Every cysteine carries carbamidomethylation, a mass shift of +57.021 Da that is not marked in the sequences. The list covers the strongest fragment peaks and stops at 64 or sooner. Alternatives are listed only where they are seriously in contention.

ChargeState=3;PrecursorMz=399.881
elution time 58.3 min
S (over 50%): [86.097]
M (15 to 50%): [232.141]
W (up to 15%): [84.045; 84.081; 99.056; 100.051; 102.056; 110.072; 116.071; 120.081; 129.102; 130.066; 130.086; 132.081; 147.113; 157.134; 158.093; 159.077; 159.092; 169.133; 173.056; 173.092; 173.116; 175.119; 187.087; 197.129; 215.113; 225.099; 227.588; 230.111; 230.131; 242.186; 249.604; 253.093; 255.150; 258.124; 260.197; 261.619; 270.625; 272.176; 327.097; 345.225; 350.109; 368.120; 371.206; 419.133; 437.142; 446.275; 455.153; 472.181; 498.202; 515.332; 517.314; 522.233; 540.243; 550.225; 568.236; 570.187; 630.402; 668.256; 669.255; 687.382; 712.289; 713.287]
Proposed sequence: DHDSIIAWLK [99%]
Matched intensity: 65% | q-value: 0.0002 | Precursor neutral mass: 1196.621 Da
Explained peaks: [(84.081, "imm(K-NH3)"), (86.097, "imm(L/I)"), (110.072, "imm(H)"), (129.102, "y1-H2O"), (130.086, "y1-NH3"), (147.113, "y1"), (159.092, "imm(W)"), (225.099, "a2"), (230.131, "int(AW-CO)"), (242.186, "y2-H2O"), (253.093, "b2"), (258.124, "int(AW)"), (260.197, "y2"), (350.109, "b3-H2O"), (368.120, "b3"), (371.206, "int(IAW)"), (437.142, "b4-H2O"), (446.275, "y3"), (455.153, "b4"), (517.314, "y4"), (540.243, "a5"), (550.225, "b5-H2O"), (568.236, "b5"), (630.402, "y5")]

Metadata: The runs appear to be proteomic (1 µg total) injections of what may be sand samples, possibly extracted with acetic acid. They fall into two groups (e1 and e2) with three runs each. The proteins underwent trypsin digestion. Precursors were fragmented using HCD.